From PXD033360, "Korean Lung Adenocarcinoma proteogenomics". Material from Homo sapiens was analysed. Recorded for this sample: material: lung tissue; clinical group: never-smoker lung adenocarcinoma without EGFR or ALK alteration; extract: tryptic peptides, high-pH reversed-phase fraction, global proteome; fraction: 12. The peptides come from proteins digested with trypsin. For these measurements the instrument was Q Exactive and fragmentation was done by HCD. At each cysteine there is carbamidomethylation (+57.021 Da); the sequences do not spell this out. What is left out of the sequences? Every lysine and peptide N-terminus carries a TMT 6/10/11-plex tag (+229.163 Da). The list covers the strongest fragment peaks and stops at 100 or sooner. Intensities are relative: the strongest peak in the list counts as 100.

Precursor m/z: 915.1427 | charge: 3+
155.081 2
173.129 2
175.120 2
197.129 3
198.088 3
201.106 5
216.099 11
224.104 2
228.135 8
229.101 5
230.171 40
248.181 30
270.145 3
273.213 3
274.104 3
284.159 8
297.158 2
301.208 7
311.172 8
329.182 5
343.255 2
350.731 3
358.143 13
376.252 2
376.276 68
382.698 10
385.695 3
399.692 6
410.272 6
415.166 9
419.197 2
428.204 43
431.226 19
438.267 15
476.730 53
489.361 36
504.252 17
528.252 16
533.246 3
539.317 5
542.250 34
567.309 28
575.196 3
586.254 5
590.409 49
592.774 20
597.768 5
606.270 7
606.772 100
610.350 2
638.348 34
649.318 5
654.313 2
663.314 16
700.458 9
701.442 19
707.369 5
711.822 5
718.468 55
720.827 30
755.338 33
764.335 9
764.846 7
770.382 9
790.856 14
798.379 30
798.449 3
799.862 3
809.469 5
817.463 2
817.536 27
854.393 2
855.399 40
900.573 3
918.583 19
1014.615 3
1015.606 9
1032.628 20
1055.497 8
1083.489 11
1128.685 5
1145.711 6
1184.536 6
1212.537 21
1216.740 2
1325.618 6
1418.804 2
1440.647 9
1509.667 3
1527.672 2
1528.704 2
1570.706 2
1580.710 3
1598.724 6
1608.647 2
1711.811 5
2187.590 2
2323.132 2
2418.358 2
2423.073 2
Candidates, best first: {"AHEACGPMEIDSALNTVQTLK": "99%"}
Mods: only the fixed ones
Molecular formula: C111[13C]8H197N29[15N]2O38S2
Precursor error: -0.9 ppm
Matched intensity: 84%
Bond coverage: 20 of 20
From protein: Talin-2 (TLN2, Q9Y4G6)
Organism: Homo sapiens
Measured neutral mass: 2742.406 Da
Assignments: int GP at 155.081, int NT-H2O at 198.088, int PM-CO at 201.106, int NT at 216.099, int LN at 228.135, int PM at 229.101, cleaved tag at 230.171, a1 at 273.213, int DSA at 274.104, b3++ at 284.159, b1 at 301.208, int LNT-H2O at 311.172, int LNT at 329.182, y4-H2O++ at 350.731, int PME at 358.143, y1 at 376.276, b5++ at 399.692, a2 at 410.272, int GPME at 415.166, b6-H2O++ at 419.197, b6++ at 428.204, b2 at 438.267, b7++ at 476.730, y2 at 489.361, b8-H2O++ at 533.246, a3 at 539.317, b8++ at 542.250, b3 at 567.309, int PMEID at 586.254, y3 at 590.409, b9-H2O++ at 597.768, b9++ at 606.772, a4 at 610.350, b4 at 638.348, b10-H2O++ at 654.313, b10++ at 663.314, y4-H2O at 700.458, y4-NH3 at 701.442, b11-H2O++ at 711.822, y4 at 718.468, b11++ at 720.827, b12-H2O++ at 755.338, a5 at 770.382, b13-H2O++ at 790.856, b5 at 798.379, b13++ at 799.862, y5 at 817.536, b6 at 855.399, y6-H2O at 900.573, y6 at 918.583, y7-H2O at 1014.615, y7-NH3 at 1015.606, y7 at 1032.628, a8 at 1055.497, b8 at 1083.489, y8-NH3 at 1128.685, y8 at 1145.711, a9 at 1184.536, b9 at 1212.537, y9 at 1216.740, b10 at 1325.618, y11 at 1418.804, b11 at 1440.647, b12-H2O at 1509.667, b12 at 1527.672, b13-H2O at 1580.710, b13 at 1598.724, b14 at 1711.811